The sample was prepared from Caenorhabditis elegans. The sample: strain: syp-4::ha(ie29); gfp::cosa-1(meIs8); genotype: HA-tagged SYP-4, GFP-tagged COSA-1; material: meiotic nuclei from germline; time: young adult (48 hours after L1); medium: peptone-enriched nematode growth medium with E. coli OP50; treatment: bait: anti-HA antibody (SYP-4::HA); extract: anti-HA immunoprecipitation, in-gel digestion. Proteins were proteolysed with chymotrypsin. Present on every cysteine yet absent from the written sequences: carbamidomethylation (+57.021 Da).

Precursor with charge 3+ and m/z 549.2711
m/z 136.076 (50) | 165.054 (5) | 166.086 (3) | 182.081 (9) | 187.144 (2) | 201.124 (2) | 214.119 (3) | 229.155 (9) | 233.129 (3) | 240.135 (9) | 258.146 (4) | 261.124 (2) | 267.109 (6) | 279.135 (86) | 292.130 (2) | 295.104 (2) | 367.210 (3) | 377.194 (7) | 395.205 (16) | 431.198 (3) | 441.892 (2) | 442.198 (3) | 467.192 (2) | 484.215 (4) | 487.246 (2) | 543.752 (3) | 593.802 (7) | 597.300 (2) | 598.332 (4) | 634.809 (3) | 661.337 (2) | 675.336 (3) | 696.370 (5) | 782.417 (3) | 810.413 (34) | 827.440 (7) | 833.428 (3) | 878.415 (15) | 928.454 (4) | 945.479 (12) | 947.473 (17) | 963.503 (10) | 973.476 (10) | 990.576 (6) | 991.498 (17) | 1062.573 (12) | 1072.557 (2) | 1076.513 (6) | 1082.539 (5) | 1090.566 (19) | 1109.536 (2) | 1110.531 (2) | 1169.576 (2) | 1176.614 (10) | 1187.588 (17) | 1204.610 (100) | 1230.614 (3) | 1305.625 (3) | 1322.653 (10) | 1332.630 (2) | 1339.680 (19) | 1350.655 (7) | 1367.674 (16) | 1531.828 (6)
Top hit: KEHPDRDLVNYPY
Posterior probability: 0.99
Modifications: none
Chemical formula: C74H108N20O23
Theoretical neutral mass: 1644.7896 Da
Precursor mass error: +1.1 ppm
Bonds covered: 8 of 12
Protein: ATP synthase F(0) complex subunit B2, mitochondrial (asb-2, Q19126)
Peaks accounted for:
* 182.081 = y1
* 279.135 = y2
* 442.198 = y3
* 258.146 = b2
* 395.205 = b3
* 878.415 = b7
* 991.498 = b8
* 1090.566 = b9
* 1204.610 = b10
* 1367.674 = b11
* 261.124 = y2-H2O
* 240.135 = b2-H2O
* 377.194 = b3-H2O
* 431.198 = b7-NH3²⁺
* 487.246 = b8-H2O²⁺
* 1072.557 = b9-H2O
* 1187.588 = b10-NH3
* 593.802 = b10-H2O²⁺
* 1350.655 = b11-NH3
* 675.336 = b11-H2O²⁺
* 367.210 = a3
* 963.503 = a8
* 1062.573 = a9
* 1176.614 = a10
* 1339.680 = a11
* 214.119 = int VN
* 267.109 = int EH
* 484.215 = int PDRD
* 597.300 = int PDRDL
* 696.370 = int PDRDLV
* 136.076 = immonium Y